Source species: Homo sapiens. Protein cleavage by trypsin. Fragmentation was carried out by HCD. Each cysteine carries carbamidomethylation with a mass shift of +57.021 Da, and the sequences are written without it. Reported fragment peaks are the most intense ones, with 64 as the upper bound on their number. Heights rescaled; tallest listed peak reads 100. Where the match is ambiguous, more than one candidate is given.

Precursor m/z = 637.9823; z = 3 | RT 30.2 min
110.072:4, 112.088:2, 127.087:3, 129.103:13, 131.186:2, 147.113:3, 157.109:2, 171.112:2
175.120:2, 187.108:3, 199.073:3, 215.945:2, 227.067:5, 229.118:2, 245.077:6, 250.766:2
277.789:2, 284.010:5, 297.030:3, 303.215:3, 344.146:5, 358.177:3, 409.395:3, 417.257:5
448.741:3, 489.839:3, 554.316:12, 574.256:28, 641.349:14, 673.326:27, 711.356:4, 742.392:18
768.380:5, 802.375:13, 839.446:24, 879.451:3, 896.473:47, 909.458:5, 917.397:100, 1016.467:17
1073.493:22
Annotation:
* 147.113 = y1
* 303.215 = y2
* 417.257 = y3
* 554.316 = y4
* 641.349 = y5
* 742.392 = y6
* 839.446 = y7
* 896.473 = y8
* 448.741 = y8^2
* 574.256 = b5
* 673.326 = b6
* 802.375 = b7
* 917.397 = b8
* 1016.467 = b9
* 1073.493 = b10
* 129.103 = y1-H2O
* 879.451 = y8-NH3
* 227.067 = int. ED-H2O
* 229.118 = int. EV
* 245.077 = int. ED
* 344.146 = int. VED
* 110.072 = imm. H
* 112.088 = imm. R-NH3
Likeliest peptide: RSNSEVEDVGPTSHNRK
Match confidence: near certain, 99%
Modifications: none | Molecular formula: C76H126N28O30 | Theoretical neutral mass: 1910.9195 Da | Backbone bonds with an ion: 12 of 16 | From protein: Probable ATP-dependent RNA helicase DDX10 (DDX10, Q13206) | Position in protein: 828-844 | Organism: Homo sapiens | Residues whose order the peaks leave open: R1-E5